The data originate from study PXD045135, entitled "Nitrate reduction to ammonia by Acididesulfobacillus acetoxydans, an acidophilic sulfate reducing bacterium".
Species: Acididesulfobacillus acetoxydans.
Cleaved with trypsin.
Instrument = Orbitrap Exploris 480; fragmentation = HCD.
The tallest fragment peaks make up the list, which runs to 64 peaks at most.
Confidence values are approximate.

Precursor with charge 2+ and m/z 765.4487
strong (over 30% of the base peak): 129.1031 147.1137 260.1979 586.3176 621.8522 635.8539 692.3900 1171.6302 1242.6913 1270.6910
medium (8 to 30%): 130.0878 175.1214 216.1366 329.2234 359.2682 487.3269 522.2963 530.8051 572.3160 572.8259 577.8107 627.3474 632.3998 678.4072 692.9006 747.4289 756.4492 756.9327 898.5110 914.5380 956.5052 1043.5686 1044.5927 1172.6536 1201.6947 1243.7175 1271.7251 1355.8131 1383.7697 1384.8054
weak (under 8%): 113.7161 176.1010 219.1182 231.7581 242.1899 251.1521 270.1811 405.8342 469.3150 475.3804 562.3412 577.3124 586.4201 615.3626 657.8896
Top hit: SKLFRPANEQVLK - secure
Modified residues: none
Chemical formula: C69H116N20O19
Theoretical neutral mass: 1528.8726 Da
Error: +6.7 ppm
Matched intensity: 69%
Source protein: Large ribosomal subunit protein bL20 (rplT, A0A8S0W1U9)
Residues: 29-41
Measured neutral mass: 1528.883 Da
Peaks accounted for:
586.32,b10++
635.85,b11++
1270.69,b11+
260.20,y2+
129.10,y1-H2O+
147.11,y1+
1171.63,b10+
692.39,b12++
756.93,prec-NH3++
1383.77,b12+
1043.57,b9+
632.40,b5+
216.14,b2+
898.51,y8+
130.09,y1-NH3+
627.35,b11-NH3++
577.81,b10-NH3++
522.30,b9++
359.27,y3+
487.33,y4+
914.54,b8+
1201.69,y10+
756.45,prec-H2O++
329.22,b3+
577.31,b10-H2O++
242.19,y2-H2O+
469.32,y4-H2O+
657.89,y11++
615.36,b5-NH3+